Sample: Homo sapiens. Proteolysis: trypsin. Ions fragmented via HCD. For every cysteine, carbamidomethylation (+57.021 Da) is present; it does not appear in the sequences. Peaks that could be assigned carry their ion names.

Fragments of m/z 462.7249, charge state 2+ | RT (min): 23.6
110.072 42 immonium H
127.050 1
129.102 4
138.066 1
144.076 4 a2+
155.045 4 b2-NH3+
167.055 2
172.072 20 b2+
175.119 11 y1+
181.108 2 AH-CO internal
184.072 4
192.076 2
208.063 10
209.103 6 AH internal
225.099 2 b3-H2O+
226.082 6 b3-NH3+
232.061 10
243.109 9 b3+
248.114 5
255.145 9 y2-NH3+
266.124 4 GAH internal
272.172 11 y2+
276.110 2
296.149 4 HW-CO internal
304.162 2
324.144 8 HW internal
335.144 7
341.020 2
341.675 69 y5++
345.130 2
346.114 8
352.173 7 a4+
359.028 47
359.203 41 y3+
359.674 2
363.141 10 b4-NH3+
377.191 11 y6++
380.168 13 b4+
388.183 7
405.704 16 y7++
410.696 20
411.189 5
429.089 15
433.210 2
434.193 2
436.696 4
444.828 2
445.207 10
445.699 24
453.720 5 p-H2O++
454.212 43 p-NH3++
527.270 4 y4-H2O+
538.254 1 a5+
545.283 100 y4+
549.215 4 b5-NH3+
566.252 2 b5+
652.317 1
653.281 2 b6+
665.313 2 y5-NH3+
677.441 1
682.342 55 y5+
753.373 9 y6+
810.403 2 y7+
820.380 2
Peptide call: NGAHWSPR (prob. 0.99)
Modifications: none | Monoisotopic mass: 923.4362 Da | Matched intensity: 72% | Bond coverage: 7 of 7 | From protein: Acid phosphatase type 7 (ACP7, Q6ZNF0) | Organism: Homo sapiens | Order taken from the database: none